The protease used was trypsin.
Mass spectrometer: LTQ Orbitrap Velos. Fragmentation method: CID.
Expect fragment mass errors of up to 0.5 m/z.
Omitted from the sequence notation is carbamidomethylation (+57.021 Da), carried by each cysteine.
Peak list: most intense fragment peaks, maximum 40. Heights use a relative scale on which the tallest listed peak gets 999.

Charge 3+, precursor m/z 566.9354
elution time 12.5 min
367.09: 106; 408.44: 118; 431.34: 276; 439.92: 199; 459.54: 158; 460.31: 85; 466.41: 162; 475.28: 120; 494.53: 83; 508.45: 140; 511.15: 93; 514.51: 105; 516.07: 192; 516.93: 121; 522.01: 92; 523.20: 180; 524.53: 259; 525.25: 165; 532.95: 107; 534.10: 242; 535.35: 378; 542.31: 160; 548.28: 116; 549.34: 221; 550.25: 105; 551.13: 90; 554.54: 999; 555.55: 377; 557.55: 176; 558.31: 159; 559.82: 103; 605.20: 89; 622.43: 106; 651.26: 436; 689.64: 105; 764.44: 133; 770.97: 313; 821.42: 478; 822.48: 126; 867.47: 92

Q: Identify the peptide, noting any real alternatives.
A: NNHQQQQGLQDSSSK
Conf.: 99%

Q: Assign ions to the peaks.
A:
439.92,b7 2+
475.28,y9 2+
523.20,y5
525.25,b9 2+
651.26,y6
764.44,y7
821.42,y8
822.48,y8 isotope

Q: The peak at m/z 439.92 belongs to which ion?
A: m/z 439.92 is due to b7 2+, that is, the first 7 residues (NNHQQQQ), charge 2+.